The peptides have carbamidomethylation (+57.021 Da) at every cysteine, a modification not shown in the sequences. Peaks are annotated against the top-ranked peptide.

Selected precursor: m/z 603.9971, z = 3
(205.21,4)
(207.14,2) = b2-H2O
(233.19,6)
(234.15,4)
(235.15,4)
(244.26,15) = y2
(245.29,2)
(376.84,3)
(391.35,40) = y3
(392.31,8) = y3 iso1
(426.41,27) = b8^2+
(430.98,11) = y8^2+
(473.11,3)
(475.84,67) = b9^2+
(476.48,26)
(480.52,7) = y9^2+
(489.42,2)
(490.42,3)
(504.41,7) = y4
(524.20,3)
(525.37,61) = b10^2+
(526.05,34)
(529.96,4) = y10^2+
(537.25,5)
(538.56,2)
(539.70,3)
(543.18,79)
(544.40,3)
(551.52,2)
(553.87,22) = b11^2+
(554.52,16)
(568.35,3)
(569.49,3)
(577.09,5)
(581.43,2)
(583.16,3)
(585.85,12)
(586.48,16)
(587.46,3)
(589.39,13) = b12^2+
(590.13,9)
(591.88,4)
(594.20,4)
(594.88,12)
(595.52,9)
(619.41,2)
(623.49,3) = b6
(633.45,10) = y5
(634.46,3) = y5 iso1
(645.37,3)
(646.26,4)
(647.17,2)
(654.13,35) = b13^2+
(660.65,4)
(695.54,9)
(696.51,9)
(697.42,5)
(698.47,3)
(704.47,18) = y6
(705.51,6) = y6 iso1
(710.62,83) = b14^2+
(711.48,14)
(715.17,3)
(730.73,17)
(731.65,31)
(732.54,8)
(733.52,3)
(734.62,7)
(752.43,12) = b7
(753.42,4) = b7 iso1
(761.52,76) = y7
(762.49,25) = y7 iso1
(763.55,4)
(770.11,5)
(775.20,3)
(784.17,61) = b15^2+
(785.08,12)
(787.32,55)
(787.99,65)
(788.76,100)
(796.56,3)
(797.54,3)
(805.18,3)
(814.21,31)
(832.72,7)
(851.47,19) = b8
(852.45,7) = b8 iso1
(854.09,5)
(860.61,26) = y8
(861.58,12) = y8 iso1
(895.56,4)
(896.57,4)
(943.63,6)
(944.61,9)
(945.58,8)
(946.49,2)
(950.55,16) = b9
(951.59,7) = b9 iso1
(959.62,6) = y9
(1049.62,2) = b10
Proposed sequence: HSVDLAEVVVGAEIFPK
Confidence: 99%
Modifications: none
Elemental formula: C83H132N20O25
Theoretical neutral mass: 1808.9672 Da
Error: +1.2 ppm
Bonds covered: 10 of 16
Neutral mass: 1808.969 Da

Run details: In terms of species, the sample is from Chlamydomonas reinhardtii. The sample: run type: fraction series; strain: UTEX 2337 (cell wall-less); material: whole cells; extract: nuclear extract (CelLytic PN kit); method: size exclusion fractionation (BioSep-SEC-s4000), Orbitrap Fusion; fraction: 27. Protein digestion was performed with trypsin. Fragment tolerance: 0.5 m/z.